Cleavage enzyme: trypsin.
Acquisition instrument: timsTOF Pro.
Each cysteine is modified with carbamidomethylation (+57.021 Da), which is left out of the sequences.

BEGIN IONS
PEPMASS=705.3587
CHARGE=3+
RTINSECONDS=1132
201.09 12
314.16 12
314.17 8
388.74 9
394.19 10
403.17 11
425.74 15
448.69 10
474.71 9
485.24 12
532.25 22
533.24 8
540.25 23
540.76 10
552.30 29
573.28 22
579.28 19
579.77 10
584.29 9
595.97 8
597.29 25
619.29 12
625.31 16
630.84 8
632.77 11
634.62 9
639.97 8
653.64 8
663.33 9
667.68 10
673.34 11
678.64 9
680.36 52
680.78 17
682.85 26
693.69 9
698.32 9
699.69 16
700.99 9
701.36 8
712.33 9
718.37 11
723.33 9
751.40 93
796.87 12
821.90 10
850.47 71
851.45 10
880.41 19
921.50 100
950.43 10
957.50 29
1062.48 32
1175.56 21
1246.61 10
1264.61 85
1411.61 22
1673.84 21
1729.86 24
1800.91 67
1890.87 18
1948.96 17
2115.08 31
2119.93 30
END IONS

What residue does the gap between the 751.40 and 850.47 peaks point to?
Between the peaks lies a gap of 99.07, matching valine (V), for which the residue mass is 99.07.

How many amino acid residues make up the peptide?
Length: 20 residues.

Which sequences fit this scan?
EAIAN[Deamidated]HIGDASIAVAQEYIK (good)

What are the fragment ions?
[(552.30, "y4"), (680.36, "y5"), (751.40, "y6"), (850.47, "y7"), (425.74, "y7++"), (921.50, "y8"), (682.85, "y13++"), (1729.86, "y16"), (1800.91, "y17"), (957.50, "y18++"), (201.09, "b2"), (314.17, "b3"), (540.76, "b11++"), (597.29, "b12++"), (1264.61, "b13"), (663.33, "y5-NH3"), (619.29, "b6-H2O"), (1062.48, "b11-H2O"), (1175.56, "b12-H2O"), (1246.61, "b13-H2O"), (673.34, "b14-H2O++"), (1673.84, "b17-H2O"), (699.69, "precursor-NH3+++")]

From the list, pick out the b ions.
b2, b3, b11, b12 and b13.

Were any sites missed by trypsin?
No site was missed.

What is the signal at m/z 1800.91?
m/z 1800.91 is due to y17, that is, the last 17 residues (ANHIGDASIAVAQEYIK), charge 1+.